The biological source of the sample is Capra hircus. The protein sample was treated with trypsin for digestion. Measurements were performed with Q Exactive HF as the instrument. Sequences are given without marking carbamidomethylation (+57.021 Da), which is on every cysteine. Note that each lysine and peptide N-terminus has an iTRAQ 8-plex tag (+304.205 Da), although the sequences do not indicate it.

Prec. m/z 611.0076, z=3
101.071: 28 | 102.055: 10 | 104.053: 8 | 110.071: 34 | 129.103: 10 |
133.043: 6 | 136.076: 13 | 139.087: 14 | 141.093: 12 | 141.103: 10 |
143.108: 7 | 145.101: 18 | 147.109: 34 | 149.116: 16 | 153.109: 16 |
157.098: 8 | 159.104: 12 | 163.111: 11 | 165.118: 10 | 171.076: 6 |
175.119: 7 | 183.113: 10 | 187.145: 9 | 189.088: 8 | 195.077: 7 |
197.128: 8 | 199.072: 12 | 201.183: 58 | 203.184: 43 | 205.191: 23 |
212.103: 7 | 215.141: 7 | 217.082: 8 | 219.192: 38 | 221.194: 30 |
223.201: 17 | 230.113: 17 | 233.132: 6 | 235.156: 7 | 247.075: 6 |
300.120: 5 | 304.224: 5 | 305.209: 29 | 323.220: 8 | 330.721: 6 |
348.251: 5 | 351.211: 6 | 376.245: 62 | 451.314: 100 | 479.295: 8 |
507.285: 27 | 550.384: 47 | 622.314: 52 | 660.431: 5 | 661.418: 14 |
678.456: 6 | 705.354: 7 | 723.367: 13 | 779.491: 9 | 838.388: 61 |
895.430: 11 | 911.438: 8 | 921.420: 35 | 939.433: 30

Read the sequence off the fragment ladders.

Charge 3+ and m/z 611.0076 put the neutral mass of the precursor at 1830.001 Da.

Reading the y ions from the C-terminus, with water plus a proton (19.018) as the start:
y1 451.314: +432.296 = K(+304.21)
y2 550.384: +99.070 = V
y3 678.456: +128.072 = Q
y4 779.491: +101.035 = T
MH+ minus the last y ion: 1051.52 = residues left unassigned

b series (read from the N-terminus; start 1.007, a proton):
b1 376.245: +375.238 = A with the terminal +304.21
b2 507.285: +131.040 = M
b3 622.314: +115.029 = D
b4 723.367: +101.053 = T
b5 838.388: +115.021 = D
b6 939.433: +101.045 = T

Between the cleavages of b 939.433 and y 779.491, by the precursor mass: 113.09 = L/I

AMDTDTLTQVK matches; calculated mass 1830.002 Da. Telling L from I takes more than these masses.

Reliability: confident, 99%
Fragment ions:
101.071,Q immonium
104.053,M immonium
189.088,DT-CO internal
199.072,DT-H2O internal
212.103,TQ-H2O internal
217.082,DT internal
230.113,TQ internal
247.075,MD internal
305.209,whole tag
348.251,a1+
376.245,b1+
451.314,y1+
479.295,a2+
507.285,b2+
550.384,y2+
622.314,b3+
660.431,y3-H2O+
661.418,y3-NH3+
678.456,y3+
705.354,b4-H2O+
723.367,b4+
779.491,y4+
838.388,b5+
911.438,a6+
921.420,b6-H2O+
939.433,b6+